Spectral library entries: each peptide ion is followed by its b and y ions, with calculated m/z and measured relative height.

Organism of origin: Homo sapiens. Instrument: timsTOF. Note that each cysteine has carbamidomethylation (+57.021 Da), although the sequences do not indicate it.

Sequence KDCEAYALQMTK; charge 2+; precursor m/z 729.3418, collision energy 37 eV
- 379.201: 1.00 "y3"
- 404.160: 0.69 "b3"
- 507.260: 0.60 "y4"
- 533.202: 0.07 "b4"
- 604.240: 0.18 "b5"
- 620.344: 0.54 "y5"
- 691.381: 0.85 "y6"
- 767.303: 0.57 "b6"
- 838.340: 0.57 "b7"
- 854.444: 0.42 "y7"
- 925.481: 0.38 "y8"
- 951.424: 0.43 "b8"
- 1054.524: 0.58 "y9"
- 1079.483: 0.15 "b9"
- 1210.523: 0.32 "b10"
- 1329.581: 0.27 "y11"

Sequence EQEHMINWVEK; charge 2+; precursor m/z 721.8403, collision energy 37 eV
- 258.108: 0.15 "b2"
- 276.155: 0.38 "y2"
- 375.224: 0.28 "y3"
- 387.151: 0.70 "b3"
- 524.210: 0.59 "b4"
- 561.303: 0.58 "y4"
- 655.250: 0.50 "b5"
- 675.346: 1.00 "y5"
- 768.334: 0.81 "b6"
- 788.430: 0.53 "y6"
- 882.377: 0.31 "b7"
- 919.471: 0.27 "y7"
- 1056.530: 0.64 "y8"
- 1068.457: 0.48 "b8"
- 1167.525: 0.39 "b9"
- 1185.572: 0.62 "y9"
- 1296.568: 0.05 "b10"

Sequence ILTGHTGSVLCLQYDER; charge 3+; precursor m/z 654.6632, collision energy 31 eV
- 419.188: 0.37 "y3"
- 433.740: 0.97 "b9++"
- 490.282: 0.91 "b10++"
- 570.298: 0.78 "b11++"
- 582.252: 0.64 "y4"
- 710.310: 0.75 "y5"
- 823.394: 1.00 "y6"
- 866.473: 0.61 "b9"
- 868.407: 0.71 "y15++"
- 979.557: 0.37 "b10"
- 983.425: 0.22 "y7"
- 1096.509: 0.09 "y8"
- 1139.588: 0.71 "b11"

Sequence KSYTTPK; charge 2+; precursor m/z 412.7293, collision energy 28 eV
- 244.166: 0.33 "y2"
- 345.213: 0.46 "y3"
- 446.261: 0.46 "y4"
- 480.245: 0.33 "b4"
- 581.293: 0.31 "b5"
- 609.324: 0.57 "y5"
- 678.346: 0.28 "b6"
- 696.356: 1.00 "y6"